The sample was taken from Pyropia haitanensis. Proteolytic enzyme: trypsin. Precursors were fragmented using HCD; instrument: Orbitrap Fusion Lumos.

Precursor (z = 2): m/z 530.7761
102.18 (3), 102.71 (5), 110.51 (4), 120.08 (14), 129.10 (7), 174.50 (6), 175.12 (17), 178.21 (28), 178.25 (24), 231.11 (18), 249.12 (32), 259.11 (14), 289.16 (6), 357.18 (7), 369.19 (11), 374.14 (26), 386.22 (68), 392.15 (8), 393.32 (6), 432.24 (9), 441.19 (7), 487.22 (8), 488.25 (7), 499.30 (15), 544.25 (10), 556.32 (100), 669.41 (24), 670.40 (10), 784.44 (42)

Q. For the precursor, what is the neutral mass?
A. Applying (m/z − 1.00728) × 2 yields 1059.538 Da.

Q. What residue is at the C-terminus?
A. Residue: arginine (R).

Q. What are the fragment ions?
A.
| m/z | ion |
|---|---|
| 120.08 | imm F |
| 175.12 | y1 |
| 249.12 | a2 |
| 259.11 | b2-H2O |
| 289.16 | y2 |
| 369.19 | y3-NH3 |
| 374.14 | b3-H2O |
| 386.22 | y3 |
| 392.15 | b3 |
| 487.22 | b4-H2O |
| 499.30 | y4 |
| 556.32 | y5 |
| 669.41 | y6 |
| 784.44 | y7 |

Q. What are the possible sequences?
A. EFDLGLPNR
Probability correct: 99%

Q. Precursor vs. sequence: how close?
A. Calc. m/z 530.7747, error +2.6 ppm.

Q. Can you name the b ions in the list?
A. b3.

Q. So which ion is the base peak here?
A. Identity of m/z 556.32: y5 - the last 5 residues (GLPNR), charge 1+.

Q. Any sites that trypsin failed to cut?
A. Missed cleavages: none.